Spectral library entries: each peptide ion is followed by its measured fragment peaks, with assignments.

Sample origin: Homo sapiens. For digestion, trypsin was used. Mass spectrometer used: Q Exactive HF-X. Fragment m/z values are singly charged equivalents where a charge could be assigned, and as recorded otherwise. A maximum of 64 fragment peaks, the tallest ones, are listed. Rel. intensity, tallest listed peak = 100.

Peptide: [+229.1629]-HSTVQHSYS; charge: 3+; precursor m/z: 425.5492
101.071[11] "Q immonium"
103.672[7]
105.034[7]
106.050[10] "y1"
110.071[100] "H immonium"
125.071[7]
125.122[6]
133.043[6]
136.076[72] "Y immonium"
170.121[41]
172.632[6]
173.150[10]
184.119[17] "b1²⁺"
187.970[7]
208.282[6]
211.742[9]
214.451[59]
214.460[67]
221.105[7]
223.108[21]
225.099[8] "int HS"
230.171[42] "cleaved tag"
249.099[18]
255.157[7]
269.114[10] "y2"
279.844[7]
291.835[11]
315.966[7]
367.231[29] "b1"
376.277[12]
378.221[7]
391.723[11] "b5²⁺"
438.200[7]
482.584[7]
496.512[7]
537.302[7] "b3-H2O"
549.619[11]
555.311[23] "b3"
654.380[11] "b4"
782.439[9] "b5"
793.707[7]
1018.033[8]
Certainty: secure, 99%

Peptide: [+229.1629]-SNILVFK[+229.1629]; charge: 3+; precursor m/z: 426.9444
110.072[18]
115.087[2]
120.081[38] "F immonium"
133.043[2]
136.076[23]
140.144[4]
141.066[3]
159.077[4]
170.121[5]
173.150[4]
175.119[6]
176.160[3]
184.119[3]
185.165[2]
187.072[11]
187.108[15]
188.160[2]
214.276[4]
215.103[2]
219.150[4]
222.181[3]
229.167[3]
230.171[99] "cleaved tag"
236.179[3]
240.135[3]
248.181[5]
249.161[3]
249.205[5]
257.172[8]
276.066[3]
313.245[8]
330.271[12]
331.255[3]
339.235[4]
358.266[2] "y1-H2O"
359.250[3] "y1-NH3"
367.230[16]
376.277[95] "y1"
386.261[61]
409.293[5]
429.303[3]
454.324[2]
457.298[6]
471.350[40]
476.233[3]
480.314[7]
513.336[5]
514.393[3]
523.346[100] "y2"
525.398[3]
542.388[10]
544.331[24] "b3"
572.326[4]
585.430[3]
622.414[16] "y3"
639.405[2] "b4-H2O"
643.378[2]
657.415[47] "b4"
711.462[3]
737.442[4]
808.479[2]
985.618[3]
1008.615[2]
1165.740[5]
Certainty: probable, 85%

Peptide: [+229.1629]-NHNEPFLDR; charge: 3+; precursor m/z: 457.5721
101.071[7]
102.055[7] "E immonium"
110.072[36] "H immonium"
112.087[4] "R-NH3 immonium"
116.017[9]
133.043[29]
156.593[5]
158.093[7] "y1-NH3"
175.120[45] "y1"
178.065[4]
214.504[7]
217.134[5]
221.104[4]
227.143[12]
230.171[42] "cleaved tag"
241.140[8] "b2²⁺"
245.129[4]
249.099[5]
252.146[4]
267.110[4]
273.120[3] "y2-NH3"
280.221[6]
295.153[4]
312.179[36]
330.272[4]
344.214[15] "b1"
350.761[12]
366.658[5]
379.272[6]
387.287[9]
392.279[4]
400.783[4]
403.231[5] "y3"
429.294[18]
429.340[25]
429.796[100]
441.222[11]
453.278[5] "a2"
471.839[6]
481.273[14] "b2"
485.836[4]
494.851[6]
550.300[8] "y4"
552.254[6]
570.265[12]
578.288[5] "b3-NH3"
587.430[15]
595.317[15] "b3"
647.353[12] "y5"
672.519[13]
681.297[10]
698.324[6]
707.333[6] "b4-NH3"
786.548[3]
801.562[42]
814.558[9]
830.589[23]
858.356[3]
943.673[63]
971.668[28]
1040.689[9]
1103.705[16]
1130.697[6]
1148.725[6]
Certainty: secure, 99%

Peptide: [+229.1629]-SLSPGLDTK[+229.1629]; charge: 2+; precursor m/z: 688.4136
102.055[3]
110.072[23]
120.081[3]
136.076[3]
156.124[3]
173.150[8]
175.119[14]
175.157[3]
176.160[7]
186.153[6]
188.160[6]
201.124[3]
202.083[4]
214.303[6]
230.171[88] "cleaved tag"
248.181[4]
268.162[3]
289.208[8] "a1"
312.167[3]
315.260[4]
317.203[30] "b1"
331.219[3]
343.255[7]
376.277[19] "y1"
383.193[5] "int PGLD"
402.257[4]
402.292[10] "a2"
430.287[25] "b2"
447.314[6]
473.329[3]
477.325[43] "y2"
487.309[3]
489.288[5]
489.325[10] "a3"
489.361[4]
517.320[32] "b3"
575.305[3]
592.352[8] "y3"
618.331[15]
644.363[20]
671.394[4] "b5"
677.368[4]
702.388[5]
705.362[18]
762.458[4] "y5"
797.429[5]
798.431[11]
818.450[3]
859.511[34] "y6"
899.506[16] "b7"
946.543[11] "y7"
1059.627[4] "y8"
1146.662[6]
1200.687[3]
1217.694[15]
1219.701[28]
1311.892[5]
1357.816[6]
1375.825[100] "precursor"
1403.876[7]
1532.921[3]
1619.953[11]
1733.033[3]
1934.111[3]
Certainty: secure, 99%

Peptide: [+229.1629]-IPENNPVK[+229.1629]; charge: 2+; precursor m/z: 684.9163
110.071[3]
112.087[3]
136.076[12]
143.082[2]
155.126[2]
156.124[2]
157.134[2]
158.093[2]
173.150[6]
175.119[9]
175.157[3]
176.160[4]
185.129[3]
186.153[4]
188.160[5]
193.098[2]
199.108[2]
214.128[2]
227.103[3]
229.167[3]
230.171[100] "cleaved tag"
256.165[3]
262.152[3]
273.213[10]
301.208[17]
313.246[2]
315.260[30] "a1"
336.120[2]
341.145[3] "int PEN"
343.255[29] "b1"
374.179[2]
376.276[16] "y1"
386.297[3]
414.292[12]
455.189[5] "int PENN"
457.335[2] "y2-H2O"
475.345[2] "y2"
485.330[13]
487.308[2]
528.372[2]
556.367[16]
569.352[2] "b3"
572.398[20] "y3"
627.405[7]
652.389[2]
657.415[6]
797.438[3] "b5"
800.484[3] "y5"
845.480[3]
863.491[2]
869.454[2]
962.517[7]
1009.554[3] "y7-NH3"
1026.581[23] "y7"
1073.593[7]
1091.602[6]
1211.705[5]
1214.711[2]
1408.700[2]
1621.812[2]
1876.974[2]
1878.979[6]
1895.986[3]
1898.994[2]
Certainty: secure, 98%